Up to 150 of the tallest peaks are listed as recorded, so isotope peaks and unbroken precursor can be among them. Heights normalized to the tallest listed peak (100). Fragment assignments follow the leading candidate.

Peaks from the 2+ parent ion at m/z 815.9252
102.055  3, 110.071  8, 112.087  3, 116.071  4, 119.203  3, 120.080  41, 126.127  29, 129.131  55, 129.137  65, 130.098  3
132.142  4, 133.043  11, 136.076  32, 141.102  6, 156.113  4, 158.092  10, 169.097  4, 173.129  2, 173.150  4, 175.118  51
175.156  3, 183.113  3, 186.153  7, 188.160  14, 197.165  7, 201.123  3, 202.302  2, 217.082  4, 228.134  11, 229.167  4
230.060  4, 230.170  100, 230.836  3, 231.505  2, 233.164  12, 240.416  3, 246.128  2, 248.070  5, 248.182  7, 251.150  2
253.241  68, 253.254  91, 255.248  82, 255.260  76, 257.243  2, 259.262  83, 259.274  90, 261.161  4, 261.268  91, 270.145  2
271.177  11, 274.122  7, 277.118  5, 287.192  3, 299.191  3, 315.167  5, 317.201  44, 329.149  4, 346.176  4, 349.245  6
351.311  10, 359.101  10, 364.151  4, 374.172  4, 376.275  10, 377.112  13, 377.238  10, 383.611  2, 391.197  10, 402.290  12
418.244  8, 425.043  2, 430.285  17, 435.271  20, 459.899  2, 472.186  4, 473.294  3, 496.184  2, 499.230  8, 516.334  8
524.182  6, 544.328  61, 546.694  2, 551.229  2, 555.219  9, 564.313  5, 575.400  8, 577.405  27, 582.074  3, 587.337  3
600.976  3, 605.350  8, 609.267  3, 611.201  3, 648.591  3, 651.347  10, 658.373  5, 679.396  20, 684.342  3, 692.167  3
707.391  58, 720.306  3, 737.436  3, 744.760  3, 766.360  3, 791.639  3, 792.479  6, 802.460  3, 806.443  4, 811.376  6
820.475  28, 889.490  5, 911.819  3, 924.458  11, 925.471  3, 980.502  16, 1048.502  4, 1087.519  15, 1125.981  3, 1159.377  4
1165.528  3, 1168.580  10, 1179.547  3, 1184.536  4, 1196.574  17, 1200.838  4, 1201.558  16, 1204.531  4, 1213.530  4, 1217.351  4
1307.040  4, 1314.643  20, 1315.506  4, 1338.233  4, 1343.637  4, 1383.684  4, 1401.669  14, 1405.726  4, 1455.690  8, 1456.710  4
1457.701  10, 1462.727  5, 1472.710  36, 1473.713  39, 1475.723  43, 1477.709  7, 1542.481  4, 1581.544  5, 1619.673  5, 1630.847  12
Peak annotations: {"102.055": "imm. E", "112.087": "imm. R-NH3", "120.080": "imm. F", "126.127": "tag reporter", "129.131": "tag reporter", "129.137": "tag reporter", "133.043": "imm. C(cam)", "136.076": "imm. Y", "158.092": "y1-NH3", "175.118": "y1", "230.170": "whole tag", "271.177": "y2-NH3", "317.201": "b1", "359.101": "int(C(cam)SE-H2O)", "364.151": "int(SEF)", "377.112": "int(C(cam)SE)", "391.197": "int(LNY)", "402.290": "a2", "418.244": "y3-NH3", "430.285": "b2", "435.271": "y3", "516.334": "a3", "524.182": "int(C(cam)SEF)", "544.328": "b3", "551.229": "int(NYLC(cam))", "564.313": "y4", "651.347": "y5", "679.396": "a4", "707.391": "b4", "792.479": "a5", "802.460": "b5-H2O", "811.376": "y6", "820.475": "b5", "924.458": "y7", "980.502": "b6", "1087.519": "y8", "1168.580": "a8", "1179.547": "b8-NH3", "1184.536": "y9-NH3", "1196.574": "b8", "1201.558": "y9", "1314.643": "y10", "1343.637": "b9", "1630.847": "p"}
Possible sequences:
1) (tmt)-SLNYLC(cam)SEFIR (confident)
Modifications: a TMT 6/10/11-plex tag on the N-terminus and carbamidomethylation on C6
Elemental formula: C70[13C]4H116N17[15N]O21S
Explained intensity: 43%
Bond coverage: 10 of 10
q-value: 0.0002
Protein: Leucine-rich PPR motif-containing protein, mitochondrial (MGAL_10B060224, A0A8B6CJW3)
Location: 851-861
Species: Mytilus galloprovincialis
Precursor neutral mass: 1629.836 Da
Order not shown by the fragments: none

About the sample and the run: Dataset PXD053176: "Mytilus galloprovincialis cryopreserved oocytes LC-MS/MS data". Sample organism: Mytilus galloprovincialis. Sample conditions: material: oocytes; multiplexed conditions: seawater control, DMSO 1.5 M, ethylene glycol 1.5 M, each cryoprotectant with flash freezing or monitored slow freezing; fraction: 5. enzyme=trypsin. The instrument in this experiment was LTQ Orbitrap Elite.